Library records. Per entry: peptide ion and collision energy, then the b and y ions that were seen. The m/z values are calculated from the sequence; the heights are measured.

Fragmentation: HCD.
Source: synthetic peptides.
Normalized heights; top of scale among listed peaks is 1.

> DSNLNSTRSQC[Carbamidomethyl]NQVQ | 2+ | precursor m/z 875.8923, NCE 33
147.076  1.000 = y1, 203.066  0.180 = b2, 246.145  0.660 = y2, 317.109  0.680 = b3, 374.203  0.050 = y3,
430.193  0.320 = b4, 488.246  0.020 = y4, 544.236  0.080 = b5, 552.257  0.030 = b10^2+, 560.762  0.010 = y9^2+,
631.268  0.080 = b6, 632.273  0.060 = b11^2+, 648.277  0.020 = y5, 689.294  0.140 = b12^2+, 753.323  0.300 = b13^2+,
802.858  0.040 = b14^2+, 888.417  0.270 = b8, 975.449  0.110 = b9, 1019.469  0.110 = y8, 1103.508  0.370 = b10,
1120.516  0.130 = y9, 1207.548  0.210 = y10, 1263.538  0.150 = b11, 1321.591  0.220 = y11, 1377.581  0.140 = b12,
1434.675  0.020 = y12, 1505.640  0.050 = b13

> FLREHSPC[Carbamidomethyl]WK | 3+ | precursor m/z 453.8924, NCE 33
147.113  0.310 = y1, 261.160  0.060 = b2, 295.641  0.530 = y4^2+, 333.192  0.620 = y2, 339.157  0.100 = y5^2+,
342.185  0.890 = b5^2+, 385.701  0.600 = b6^2+, 407.687  0.020 = y6^2+, 417.261  0.140 = b3, 434.227  0.100 = b7^2+,
493.223  0.480 = y3, 514.243  0.180 = b8^2+, 546.303  0.160 = b4, 550.259  0.150 = y8^2+, 590.276  1.000 = y4,
606.801  0.330 = y9^2+, 607.282  0.280 = b9^2+, 677.308  0.270 = y5, 683.362  0.400 = b5, 770.394  0.170 = b6,
1027.478  0.030 = b8

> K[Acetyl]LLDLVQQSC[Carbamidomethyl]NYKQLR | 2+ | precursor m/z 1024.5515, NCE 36
175.119  0.190 = y1, 284.197  0.720 = b2, 288.203  0.150 = y2, 397.281  0.400 = b3, 416.262  0.210 = y3,
512.308  0.560 = b4, 544.357  0.180 = y4, 625.392  0.060 = b5, 707.420  0.140 = y5, 821.463  0.060 = y6,
981.493  0.200 = y7, 1068.526  0.500 = y8, 1196.584  0.540 = y9, 1324.643  1.000 = y10, 1423.711  0.530 = y11,
1536.795  0.190 = y12, 1651.822  0.230 = y13, 1764.906  0.090 = y14

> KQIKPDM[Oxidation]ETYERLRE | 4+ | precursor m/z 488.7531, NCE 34
148.060  0.366 = y1, 257.161  0.073 = b2, 287.177  0.146 = y4^2+, 304.162  0.024 = y2, 351.698  0.024 = y5^2+,
355.713  0.098 = b6^2+, 370.245  0.122 = b3, 417.246  0.049 = y3, 433.230  0.098 = y6^2+, 483.754  0.439 = y7^2+,
485.558  0.342 = y11^3+, 498.340  0.049 = b4, 528.256  0.244 = y12^3+, 544.276  0.049 = b9^2+, 548.275  0.342 = y8^2+,
565.951  0.098 = y13^3+, 608.637  0.195 = y14^3+, 621.793  0.342 = y9^2+, 679.306  0.146 = y10^2+, 727.833  1.000 = y11^2+,
791.880  0.146 = y12^2+, 848.422  0.049 = y13^2+

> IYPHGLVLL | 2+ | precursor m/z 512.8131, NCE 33
132.102  0.610 = y1, 245.186  0.380 = y2, 277.155  0.140 = b2, 341.190  0.040 = b6^2+, 511.266  0.060 = b4,
568.288  0.200 = b5, 651.419  0.050 = y6, 681.372  0.490 = b6, 748.472  0.250 = y7, 780.440  1.000 = b7,
893.524  0.190 = b8, 911.535  0.050 = y8

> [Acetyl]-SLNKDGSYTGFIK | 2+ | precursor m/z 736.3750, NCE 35
147.113  0.940 = y1, 260.197  0.460 = y2, 357.177  0.060 = b3, 407.265  0.120 = y3, 464.287  0.370 = y4,
485.272  0.070 = b4, 558.290  0.210 = y10^2+, 565.334  0.260 = y5, 600.299  0.190 = b5, 615.312  0.130 = y11^2+,
657.320  0.080 = b6, 671.854  0.150 = y12^2+, 728.398  0.150 = y6, 744.352  0.100 = b7, 815.430  0.080 = y7,
872.451  0.560 = y8, 987.478  1.000 = y9, 1065.485  0.080 = b10, 1115.573  0.270 = y10, 1212.553  0.100 = b11,
1229.616  0.160 = y11

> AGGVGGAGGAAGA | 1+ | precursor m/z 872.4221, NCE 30
186.087  0.190 = b3, 218.114  0.220 = y3, 285.156  0.240 = b4, 342.177  0.200 = b5, 399.199  0.410 = b6,
403.194  0.360 = y6, 470.236  0.720 = b7, 474.231  0.250 = y7, 527.257  0.340 = b8, 531.252  0.290 = y8,
584.279  0.390 = b9, 588.274  0.750 = y9, 655.316  1.000 = b10, 726.353  1.000 = b11, 783.374  0.400 = b12,
801.385  0.240 = y12

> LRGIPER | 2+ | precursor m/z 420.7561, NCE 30
175.119  1.000 = y1, 269.179  0.080 = b5^2+, 270.192  0.140 = b2, 327.214  0.060 = b3, 364.214  0.090 = y6^2+,
401.214  0.390 = y3, 440.298  0.490 = b4, 514.298  0.060 = y4, 537.351  0.030 = b5, 571.320  0.790 = y5,
666.393  0.640 = b6

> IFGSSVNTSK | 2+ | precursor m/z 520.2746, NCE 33
147.113  0.050 = y1, 234.145  0.060 = y2, 261.160  0.140 = b2, 318.181  0.030 = b3, 335.193  0.130 = y3,
449.235  0.240 = y4, 463.733  0.010 = y9^2+, 548.304  0.070 = y5, 635.336  0.130 = y6, 722.368  0.130 = y7,
779.389  1.000 = y8, 926.458  0.420 = y9

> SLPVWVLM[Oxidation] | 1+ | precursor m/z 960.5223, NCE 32
166.053  0.400 = y1, 279.137  1.000 = y2, 298.176  0.270 = b3, 397.245  0.330 = b4, 564.285  0.550 = y4,
583.324  0.420 = b5, 682.392  0.360 = b6, 760.406  0.370 = y6

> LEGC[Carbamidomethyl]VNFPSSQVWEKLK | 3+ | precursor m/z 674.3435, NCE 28
147.113  0.060 = y1, 243.134  0.400 = b2, 260.197  0.050 = y2, 300.155  0.050 = b3, 352.211  0.020 = y5^2+,
388.292  0.070 = y3, 401.745  0.010 = y6^2+, 460.186  0.040 = b4, 465.774  0.010 = y7^2+, 509.290  0.020 = y8^2+,
517.334  0.060 = y4, 552.806  0.020 = y9^2+, 559.254  0.030 = b5, 601.332  0.390 = y10^2+, 673.297  0.040 = b6,
674.867  0.280 = y11^2+, 703.414  0.180 = y5, 731.888  0.220 = y12^2+, 781.422  0.230 = y13^2+, 802.482  0.110 = y6,
820.366  0.060 = b7, 861.438  0.080 = y14^2+, 889.948  1.000 = y15^2+, 930.541  0.040 = y7, 954.470  0.280 = y16^2+,
1017.573  0.080 = y8, 1104.605  0.100 = y9, 1201.658  0.650 = y10, 1219.541  0.020 = b11, 1348.726  0.080 = y11,
1462.769  0.070 = y12

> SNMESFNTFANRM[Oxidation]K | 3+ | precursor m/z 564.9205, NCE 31
147.113  0.100 = y1, 202.082  0.950 = b2, 294.148  0.020 = y2, 333.123  0.070 = b3, 391.703  0.050 = y6^2+,
442.226  0.070 = y7^2+, 450.249  0.020 = y3, 499.248  0.170 = y8^2+, 564.292  0.140 = y4, 572.782  0.250 = y9^2+,
616.298  1.000 = y10^2+, 635.329  0.240 = y5, 680.819  0.560 = y11^2+, 746.340  0.580 = y12^2+, 782.398  0.190 = y6,
803.361  0.020 = y13^2+, 883.445  0.140 = y7, 997.488  0.150 = y8, 1231.589  0.020 = y10

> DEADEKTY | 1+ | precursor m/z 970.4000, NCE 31
245.077  1.000 = b2, 283.129  0.110 = y2, 316.114  0.710 = b3, 411.224  0.640 = y3, 431.141  0.800 = b4,
540.266  0.260 = y4, 560.183  0.580 = b5, 655.293  0.110 = y5, 688.278  0.180 = b6, 726.330  0.130 = y6,
789.326  0.920 = b7, 855.373  0.070 = y7

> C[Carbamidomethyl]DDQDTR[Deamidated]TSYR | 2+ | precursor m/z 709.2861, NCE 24
175.119  0.200 = y1, 276.065  0.530 = b2, 338.182  0.230 = y2, 391.092  0.450 = b3, 425.214  0.600 = y3,
514.244  0.060 = y8^2+, 519.150  0.370 = b4, 526.262  1.000 = y4, 571.757  0.080 = y9^2+, 634.177  0.380 = b5,
683.347  0.320 = y5, 735.225  0.180 = b6, 784.395  0.480 = y6, 892.310  0.090 = b7, 899.422  0.580 = y7,
993.358  0.090 = b8, 1027.480  0.240 = y8, 1080.390  0.030 = b9, 1142.507  0.370 = y9, 1243.453  0.030 = b10,
1257.534  0.060 = y10